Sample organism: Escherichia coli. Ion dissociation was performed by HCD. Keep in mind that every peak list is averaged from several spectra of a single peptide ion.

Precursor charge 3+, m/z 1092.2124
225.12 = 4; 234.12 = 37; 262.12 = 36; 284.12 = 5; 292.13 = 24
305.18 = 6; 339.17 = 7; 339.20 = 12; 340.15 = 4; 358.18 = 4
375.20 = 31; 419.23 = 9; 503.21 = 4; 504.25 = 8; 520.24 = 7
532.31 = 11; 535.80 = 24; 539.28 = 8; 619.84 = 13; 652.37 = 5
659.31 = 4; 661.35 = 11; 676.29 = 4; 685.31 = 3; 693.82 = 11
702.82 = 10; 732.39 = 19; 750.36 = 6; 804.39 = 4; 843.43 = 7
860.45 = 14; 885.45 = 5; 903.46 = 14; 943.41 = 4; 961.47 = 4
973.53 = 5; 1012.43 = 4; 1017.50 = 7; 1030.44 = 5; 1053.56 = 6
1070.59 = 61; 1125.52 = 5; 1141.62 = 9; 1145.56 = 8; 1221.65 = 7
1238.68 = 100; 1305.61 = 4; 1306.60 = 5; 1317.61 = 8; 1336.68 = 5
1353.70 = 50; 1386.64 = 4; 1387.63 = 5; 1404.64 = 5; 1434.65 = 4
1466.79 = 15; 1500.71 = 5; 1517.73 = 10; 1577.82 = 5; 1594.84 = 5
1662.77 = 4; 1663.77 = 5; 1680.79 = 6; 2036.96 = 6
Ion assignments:
305.18: y3
419.23: y4
532.31: y5
661.35: y6
732.39: y7
860.45: y8
973.53: y9
1070.59: y10
535.80: y10^2+
1141.62: y11
1238.68: y12
619.84: y12^2+
1353.70: y13
1466.79: y14
1594.84: y15
262.12: b2
375.20: b3
504.25: b4
676.29: b6
804.39: b7
903.46: b8
1017.50: b9
1145.56: b10
1317.61: b12
659.31: b12^2+
1404.64: b13
702.82: b13^2+
1517.73: b14
1680.79: b15
961.47: b17^2+
2036.96: b18
843.43: y8-NH3
1053.56: y10-NH3
1221.65: y12-NH3
1336.68: y13-NH3
1577.82: y15-NH3
358.18: b3-NH3
885.45: b8-H2O
1386.64: b13-H2O
693.82: b13-H2O^2+
1500.71: b14-NH3
750.36: b14-H2O^2+
1662.77: b15-H2O
1663.77: b15-NH3
234.12: a2
284.12: internal DPA
292.13: internal YQ
339.20: internal PLQ
520.24: internal YQID
539.28: internal PLQAE
652.37: internal PLQAEL
1387.63: b13-H2O M+1
Shortlist:
- NFIEGDKVNQGDSLYQIDPAPLQAELNSAK - high, 99%
PTMs: none
Explained intensity: 93%
Residues whose order the peaks leave open: N1-F2, G5-D6, G11-D12, S28-K30